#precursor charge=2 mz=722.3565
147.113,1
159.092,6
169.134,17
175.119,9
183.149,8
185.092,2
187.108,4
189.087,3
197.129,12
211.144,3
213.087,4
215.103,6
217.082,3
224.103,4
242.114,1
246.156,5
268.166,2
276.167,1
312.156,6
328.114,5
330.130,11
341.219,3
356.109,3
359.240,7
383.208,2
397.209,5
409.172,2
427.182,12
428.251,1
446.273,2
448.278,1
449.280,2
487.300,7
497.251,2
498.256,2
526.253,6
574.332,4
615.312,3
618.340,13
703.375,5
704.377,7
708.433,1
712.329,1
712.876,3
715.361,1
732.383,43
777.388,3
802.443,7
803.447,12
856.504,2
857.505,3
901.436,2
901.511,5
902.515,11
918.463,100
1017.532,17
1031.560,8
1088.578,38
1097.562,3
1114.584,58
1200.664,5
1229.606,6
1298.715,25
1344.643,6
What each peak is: 918.463 (y7), 1114.584 (y9), 732.383 (y6), 1017.532 (y8), 169.134 (internal-PV-CO), 618.340 (y5), 197.129 (internal-PV), 427.182 (b4), 330.130 (b3), 175.119 (y1), 487.300 (y4), 359.240 (y3), 215.103 (b2), 1229.606 (y10), 1344.643 (y11), 526.253 (b5), 312.156 (internal-DPV), 159.092 (imm W), 246.156 (y2), 328.114 (internal-DDP), 187.108 (a2), 213.087 (internal-DP), 615.312 (y10 2+), 1097.562 (y9-NH3), 185.092 (internal-DP-CO), 409.172 (b4-H2O), 383.208 (internal-PVW), 498.256 (a5), 901.436 (y7-NH3), 497.251 (internal-PVWN), 715.361 (y6-NH3), 712.329 (b6)
Candidate: VDDPVWNMQIAR [99%]
Elemental formula: C63H98N18O19S
Precursor error: +0.6 ppm
Matched intensity: 68%
Bond coverage: 11 of 11
Protein: CST complex subunit STN1 (Stn1, Q8K2X3)
Residues: 165-176
Neutral mass: 1442.698 Da
Order taken from the database: none

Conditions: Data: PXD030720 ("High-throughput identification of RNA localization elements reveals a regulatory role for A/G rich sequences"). organism=Mus musculus. Sample details: material: RNA pull-down eluate from differentiated neuronal cell lysate; extract: desthiobiotinylated RNA affinity purification. Enzyme: trypsin. Note that the instrument was Q Exactive HF. Peaks come from MaxQuant's processed lists, in which most multiply charged fragments are given as 1+.